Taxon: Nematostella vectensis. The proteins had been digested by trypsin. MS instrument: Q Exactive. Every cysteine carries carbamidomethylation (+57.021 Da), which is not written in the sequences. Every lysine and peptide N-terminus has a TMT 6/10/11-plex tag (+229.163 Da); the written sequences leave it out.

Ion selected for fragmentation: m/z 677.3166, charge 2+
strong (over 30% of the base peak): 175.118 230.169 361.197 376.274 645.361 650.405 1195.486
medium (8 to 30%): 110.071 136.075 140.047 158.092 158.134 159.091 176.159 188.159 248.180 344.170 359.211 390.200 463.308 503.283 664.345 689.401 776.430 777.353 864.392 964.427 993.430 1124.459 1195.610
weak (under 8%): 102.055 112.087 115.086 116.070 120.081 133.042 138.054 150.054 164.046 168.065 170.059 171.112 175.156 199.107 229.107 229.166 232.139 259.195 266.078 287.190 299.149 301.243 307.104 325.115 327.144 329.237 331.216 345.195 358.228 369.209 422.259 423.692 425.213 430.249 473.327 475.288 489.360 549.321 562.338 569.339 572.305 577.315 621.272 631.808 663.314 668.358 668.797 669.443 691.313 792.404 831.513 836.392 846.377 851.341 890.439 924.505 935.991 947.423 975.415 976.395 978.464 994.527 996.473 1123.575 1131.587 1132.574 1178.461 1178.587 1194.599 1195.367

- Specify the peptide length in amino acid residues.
  The peptide has 8 residues.

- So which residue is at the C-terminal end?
  R, that is, arginine.

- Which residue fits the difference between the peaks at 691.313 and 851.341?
  For a gap of 160.028, the match is cysteine (C) with carbamidomethylation, with residue mass 160.031.

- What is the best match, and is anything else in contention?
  {"CLCNSEWR": "99%"}

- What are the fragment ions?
  230.169 intact tag, 361.197 y(2), 175.118 y(1), 993.430 b(6), 159.091 imm W, 390.200 b(1), 344.170 y(2)-17, 158.092 y(1)-17, 777.353 b(4), 864.392 b(5), 964.427 y(7), 503.283 b(2), 663.314 b(3), 102.055 imm E, 112.087 imm R-17, 851.341 y(6), 133.042 imm C(cam), 668.797 p-17(2+), 475.288 a(2), 836.392 a(5), 975.415 b(6)-18, 846.377 b(5)-18, 691.313 y(5), 976.395 b(6)-17

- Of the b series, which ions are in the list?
  b1, b2, b3, b4, b5 and b6.

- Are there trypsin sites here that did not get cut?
  None.

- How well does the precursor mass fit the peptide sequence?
  From the calculated m/z, 677.3157, an error of +1.3 ppm follows.